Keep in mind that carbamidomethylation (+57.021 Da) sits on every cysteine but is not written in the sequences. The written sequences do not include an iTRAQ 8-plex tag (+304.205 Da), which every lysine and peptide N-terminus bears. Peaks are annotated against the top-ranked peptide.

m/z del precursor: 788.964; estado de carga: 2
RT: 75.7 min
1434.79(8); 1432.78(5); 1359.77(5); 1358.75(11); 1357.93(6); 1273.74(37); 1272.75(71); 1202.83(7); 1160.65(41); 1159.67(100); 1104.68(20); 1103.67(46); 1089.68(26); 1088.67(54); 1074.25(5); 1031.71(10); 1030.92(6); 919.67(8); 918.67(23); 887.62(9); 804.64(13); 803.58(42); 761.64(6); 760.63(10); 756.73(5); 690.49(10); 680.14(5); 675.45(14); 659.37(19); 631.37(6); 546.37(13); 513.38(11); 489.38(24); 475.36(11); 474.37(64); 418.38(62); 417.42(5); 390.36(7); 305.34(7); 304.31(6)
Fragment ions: 474.37 = y4, 690.49 = y6 +TD, 803.58 = y7 +I, 918.67 = y8 +D, 1031.71 = y9 +L, 1088.67 = y10 +G, 1159.67 = y11 +A, 418.38 = b1 +L, 489.38 = b2 +A, 546.37 = b3 +G, 659.37 = b4 +L, 887.62 = b6 +DI, 1103.67 = b8 +TD, 1202.83 = b9 +V, 390.36 = a1, 631.37 = a4, 475.36 = y4 iso1, 804.64 = y7 iso1, 919.67 = y8 iso1, 1089.68 = y10 iso1, 1104.68 = b8 iso1, 1160.65 = y11 iso1
Top candidate: LAGLDITDVSLR
How sure: 99%
Modifications: only the fixed ones | Theoretical neutral mass: 1575.9139 Da | Precursor neutral mass: 1575.913 Da | Order not shown by the fragments: T7-D8, S10-R12

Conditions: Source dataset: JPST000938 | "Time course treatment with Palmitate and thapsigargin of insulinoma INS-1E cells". Sample species: Rattus rattus. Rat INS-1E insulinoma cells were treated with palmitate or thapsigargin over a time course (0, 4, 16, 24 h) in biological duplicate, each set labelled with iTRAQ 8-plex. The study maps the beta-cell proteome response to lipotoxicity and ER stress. Recorded for this sample: material: INS-1E insulinoma cells; strain: INS-1E. The peptides come from proteins digested with trypsin. These are CID spectra acquired on LTQ Orbitrap Velos. MS2 resolution: low (0.5 m/z tolerance).